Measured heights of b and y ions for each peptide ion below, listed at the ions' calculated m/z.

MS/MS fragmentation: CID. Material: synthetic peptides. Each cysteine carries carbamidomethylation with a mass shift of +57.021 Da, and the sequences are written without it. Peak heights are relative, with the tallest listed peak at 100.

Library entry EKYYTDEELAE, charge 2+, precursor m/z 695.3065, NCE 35
219.0975;31 y2,
258.1448;5 b2,
332.1816;12 y3,
421.2082;13 b3,
461.2242;16 y4,
529.7193;3 b8²⁺,
584.2715;47 b4,
586.2613;23 b9²⁺,
590.2668;20 y5,
621.7798;86 b10²⁺,
630.7852;2 y10²⁺,
685.3192;12 b5,
705.2938;6 y6,
800.3461;23 b6,
806.3414;59 y7,
929.3887;26 b7,
969.4047;18 y8,
1058.4313;32 b8,
1132.4680;27 y9,
1171.5154;100 b9,
1242.5525;84 b10

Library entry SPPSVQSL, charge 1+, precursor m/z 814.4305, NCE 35
282.1448;6 b3,
347.1925;7 y3,
369.1768;6 b4,
446.2609;5 y4,
468.2453;49 b5,
533.2930;3 y5,
596.3038;100 b6,
630.3457;83 y6,
683.3359;53 b7,
727.3985;23 y7

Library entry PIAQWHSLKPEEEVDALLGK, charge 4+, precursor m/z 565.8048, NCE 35
204.1343;2 y2,
211.1441;4 b2,
282.1812;1 b3,
317.2183;3 y3,
354.5345;1 b9³⁺,
367.1927;5 b6²⁺,
410.2398;2 b4,
430.3024;4 y4,
467.2507;4 b8²⁺,
472.9138;2 b12³⁺,
501.3395;9 y5,
509.9470;5 y14³⁺,
515.9280;9 b13³⁺,
531.2982;2 b9²⁺,
548.9509;11 b14³⁺,
551.7850;5 y10²⁺,
555.6333;5 y15³⁺,
587.2932;10 b15³⁺,
596.3191;2 b5,
600.3113;6 y11²⁺,
610.9722;6 b16³⁺,
616.3665;13 y6,
617.6597;8 y16³⁺,
644.3458;2 b11²⁺,
648.6669;2 b17³⁺,
660.3459;2 y17³⁺,
664.3588;3 y12²⁺,
684.0250;100 y18³⁺,
686.3616;3 b18³⁺,
708.8671;2 b12²⁺,
715.4349;11 y7,
720.9009;2 y13²⁺,
721.7197;24 y19³⁺,
733.3780;1 b6,
764.4169;18 y14²⁺,
773.3884;7 b13²⁺,
822.9227;1 b14²⁺,
832.9464;6 y15²⁺,
844.4775;3 y8,
880.4361;2 b15²⁺,
915.9547;7 b16²⁺,
925.9860;4 y16²⁺,
933.4941;1 b8,
972.4967;5 b17²⁺,
973.5201;4 y9,
1199.6154;3 y11